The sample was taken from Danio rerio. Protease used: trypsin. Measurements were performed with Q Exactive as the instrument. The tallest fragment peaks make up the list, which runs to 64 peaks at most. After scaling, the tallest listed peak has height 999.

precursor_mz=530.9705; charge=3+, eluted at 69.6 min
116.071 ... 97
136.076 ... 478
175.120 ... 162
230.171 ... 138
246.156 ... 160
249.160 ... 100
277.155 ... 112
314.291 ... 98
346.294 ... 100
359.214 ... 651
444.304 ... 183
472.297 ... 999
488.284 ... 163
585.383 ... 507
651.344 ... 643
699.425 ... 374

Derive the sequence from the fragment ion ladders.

For the precursor at m/z 530.9705 in charge state 3+, the neutral mass is 1589.890 Da.

y ladder, starting at 19.018 for water plus a proton, read from the C-terminus:
y1 175.120: +156.102 = R
y2 246.156: +71.036 = A
y4 488.284: +242.128 = a gap that may be E + L/I (this step gives no order)
y5 651.344: +163.060 = Y
Difference between MH+ and the last y ion: 939.55 = residues left unassigned

b ladder, starting at 1.007 for a proton, read from the N-terminus:
b1 359.214: +358.207 = E with the terminal +229.16
b2 472.297: +113.083 = L/I
b3 585.383: +113.086 = L/I
b4 699.425: +114.042 = N

Across the two ladders, b 699.425 to the complement of y 651.344: 241.14 = a gap that may be L/I + Q (this step gives no order)

Sequence with mass gaps: [TMT6plex]-ELLN[241.14]Y[242.128]AR. Any L could be I.

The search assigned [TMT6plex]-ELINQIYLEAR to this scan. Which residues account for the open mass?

Gap 241.14 -> QI (241.143)
Gap 242.128 -> LE (242.127)
The peptide's calculated mass is 1589.898 Da.

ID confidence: 99%
Fragment assignments:
136.076 imm Y
175.120 y1
230.171 whole tag
246.156 y2
249.160 internal IY-CO
277.155 internal IY
359.214 b1
444.304 a2
472.297 b2
488.284 y4
585.383 b3
651.344 y5
699.425 b4